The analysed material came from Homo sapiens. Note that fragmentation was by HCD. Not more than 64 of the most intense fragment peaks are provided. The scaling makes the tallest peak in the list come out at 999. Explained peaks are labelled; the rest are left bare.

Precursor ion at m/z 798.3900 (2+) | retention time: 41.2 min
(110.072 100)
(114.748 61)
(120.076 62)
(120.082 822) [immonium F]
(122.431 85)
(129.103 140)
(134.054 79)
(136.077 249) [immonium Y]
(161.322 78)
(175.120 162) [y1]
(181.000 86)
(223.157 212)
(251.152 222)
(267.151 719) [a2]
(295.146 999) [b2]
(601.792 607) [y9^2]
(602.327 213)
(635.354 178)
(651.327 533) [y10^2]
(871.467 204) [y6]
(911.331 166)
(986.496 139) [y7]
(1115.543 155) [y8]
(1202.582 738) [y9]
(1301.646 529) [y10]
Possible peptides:
1) FFVSEDEKYYLR, 90%
Modifications: none | Protein match: tRNA wybutosine-synthesizing protein 5 (TYW5, A2RUC4) | Residues: 97-108 | Organism: Homo sapiens